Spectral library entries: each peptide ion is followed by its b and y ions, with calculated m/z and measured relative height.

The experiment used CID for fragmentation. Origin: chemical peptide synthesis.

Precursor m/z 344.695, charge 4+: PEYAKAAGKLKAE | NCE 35
```text
148.060  22 (y1)
196.795  4 (y5+++)
219.098  13 (y2)
227.103  38 (b2)
230.642  53 (y4++)
263.161  13 (y8+++)
294.689  11 (y5++)
295.153  7 (b5++)
306.168  47 (b9+++)
323.200  36 (y6++)
329.538  22 (y10+++)
330.671  22 (b6++)
347.193  7 (y3)
358.719  47 (y7++)
366.190  16 (b7++)
383.892  60 (y11+++)
386.561  40 (b11+++)
390.166  31 (b3)
394.237  96 (y8++)
394.701  73 (b8++)
410.240  100 (b12+++)
426.907  29 (y12+++)
458.285  11 (y9++)
458.748  76 (b9++)
460.277  87 (y4)
461.203  51 (b4)
493.803  24 (y10++)
515.290  4 (b10++)
575.335  36 (y11++)
579.338  7 (b11++)
588.372  4 (y5)
589.298  13 (b5)
645.393  7 (y6)
```

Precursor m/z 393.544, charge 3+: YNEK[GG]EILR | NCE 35
```text
175.119  23 (y1)
201.147  5 (y3++)
265.668  5 (y4++)
278.114  10 (b2)
288.203  56 (y2)
325.151  34 (b4++)
386.737  25 (y5++)
401.287  26 (y3)
407.156  6 (b3)
446.214  13 (b6++)
451.259  100 (y6++)
502.756  3 (b7++)
508.280  12 (y7++)
530.330  38 (y4)
649.294  4 (b4)
778.337  5 (b5)
```

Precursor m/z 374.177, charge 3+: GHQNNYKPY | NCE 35
```text
182.081  19 (y1)
195.088  7 (b2)
204.118  1 (y3++)
219.098  13 (b4++)
276.120  32 (b5++)
279.134  72 (y2)
285.650  18 (y4++)
323.146  17 (b3)
342.671  16 (y5++)
357.651  38 (b6++)
399.693  22 (y6++)
407.229  100 (y3)
421.699  13 (b7++)
437.189  12 (b4)
463.722  6 (y7++)
470.225  53 (b8++)
532.251  3 (y8++)
551.232  10 (b5)
570.292  69 (y4)
684.335  9 (y5)
714.295  11 (b6)
798.378  9 (y6)
842.390  2 (b7)
```

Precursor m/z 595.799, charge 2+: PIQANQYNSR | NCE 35
```text
175.119  3 (y1)
211.144  17 (b2)
262.151  16 (y2)
339.203  34 (b3)
376.194  18 (y3)
391.183  1 (y6++)
410.240  16 (b4)
426.702  2 (y7++)
490.731  27 (y8++)
524.283  11 (b5)
539.257  45 (y4)
547.273  12 (y9++)
652.341  9 (b6)
667.316  20 (y5)
781.359  47 (y6)
815.405  6 (b7)
852.396  80 (y7)
929.448  5 (b8)
980.454  100 (y8)
1016.480  6 (b9)
1093.538  4 (y9)
```

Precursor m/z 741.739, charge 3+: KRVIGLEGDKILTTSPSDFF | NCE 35
```text
313.155  7 (y2)
398.756  1 (b7++)
484.780  2 (b9++)
497.356  3 (b4)
548.827  7 (b10++)
605.369  13 (b11++)
612.266  34 (y5)
628.332  2 (y11++)
661.911  67 (b12++)
667.461  3 (b6)
699.298  20 (y6)
712.435  23 (b13++)
714.356  4 (y13++)
762.959  45 (b14++)
796.504  2 (b7)
800.346  6 (y7)
806.475  84 (b15++)
855.001  2 (b16++)
898.517  9 (b17++)
901.394  14 (y8)
956.031  100 (b18++)
968.552  3 (b9)
970.007  2 (y18++)
1014.478  3 (y9)
1029.565  41 (b19++)
1127.562  1 (y10)
```

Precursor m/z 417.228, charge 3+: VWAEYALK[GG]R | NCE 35
```text
175.119  6 (y1)
209.132  2 (y2++)
265.674  10 (y3++)
286.155  27 (b2)
301.193  5 (y4++)
357.192  2 (b3)
382.724  12 (y5++)
447.246  2 (y6++)
482.764  100 (y7++)
486.235  5 (b4)
530.341  24 (y3)
575.804  25 (y8++)
601.378  8 (y4)
649.298  11 (b5)
720.335  11 (b6)
764.441  7 (y5)
```

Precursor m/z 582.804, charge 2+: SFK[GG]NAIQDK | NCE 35
```text
235.108  7 (b2)
262.140  14 (y2)
331.666  1 (b5++)
344.685  3 (y6++)
388.208  1 (b6++)
390.198  27 (y3)
452.238  4 (b7++)
465.754  93 (y7++)
477.246  48 (b3)
503.282  33 (y4)
509.751  5 (b8++)
539.288  17 (y8++)
574.320  100 (y5)
591.289  4 (b4)
662.326  15 (b5)
688.362  70 (y6)
775.410  29 (b6)
903.468  15 (b7)
930.500  25 (y7)
1018.495  13 (b8)
```

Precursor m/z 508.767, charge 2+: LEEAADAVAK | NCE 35
```text
218.150  3 (y2)
243.134  37 (b2)
317.218  2 (y3)
372.177  10 (b3)
388.255  5 (y4)
443.214  17 (b4)
452.225  8 (y9++)
503.282  5 (y5)
574.320  18 (y6)
629.278  2 (b6)
645.357  24 (y7)
774.399  100 (y8)
799.383  3 (b8)
870.420  4 (b9)
903.442  5 (y9)
```

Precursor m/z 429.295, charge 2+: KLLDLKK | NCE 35
```text
147.113  26 (y1)
242.186  26 (b2)
275.208  3 (y2)
355.270  9 (b3)
356.242  29 (b6++)
365.247  9 (y6++)
388.292  68 (y3)
470.297  68 (b4)
503.319  12 (y4)
583.381  24 (b5)
616.403  74 (y5)
711.476  88 (b6)
729.487  100 (y6)
```

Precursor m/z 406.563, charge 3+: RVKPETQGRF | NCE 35
```text
128.592  7 (b2++)
166.086  14 (y1)
241.166  14 (b4++)
256.177  21 (b2)
304.661  21 (y5++)
305.687  21 (b5++)
356.211  29 (b6++)
379.209  79 (y3)
384.272  64 (b3)
417.709  29 (y7++)
481.325  14 (b4)
507.267  79 (y4)
526.802  14 (b9++)
608.315  100 (y5)
610.367  21 (b5)
737.358  7 (y6)
834.410  14 (y7)
```

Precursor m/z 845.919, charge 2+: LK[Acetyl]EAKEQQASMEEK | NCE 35
```text
276.155  18 (y2)
284.197  31 (b2)
405.198  11 (y3)
411.687  3 (y7++)
413.239  42 (b3)
484.277  30 (b4)
499.269  1 (b8++)
534.788  4 (b9++)
536.238  24 (y4)
540.237  1 (y9++)
578.304  4 (b10++)
604.285  6 (y10++)
612.372  19 (b5)
623.271  58 (y5)
639.803  15 (y11++)
643.824  5 (b11++)
694.308  49 (y6)
704.325  28 (y12++)
708.345  12 (b12++)
741.414  38 (b6)
772.867  10 (b13++)
789.377  41 (y13++)
822.366  22 (y7)
869.473  19 (b7)
950.425  36 (y8)
997.531  22 (b8)
1068.568  32 (b9)
1079.467  100 (y9)
1155.600  14 (b10)
1207.562  47 (y10)
1278.599  61 (y11)
1286.641  14 (b11)
1407.642  68 (y12)
1415.683  44 (b12)
1544.726  13 (b13)
```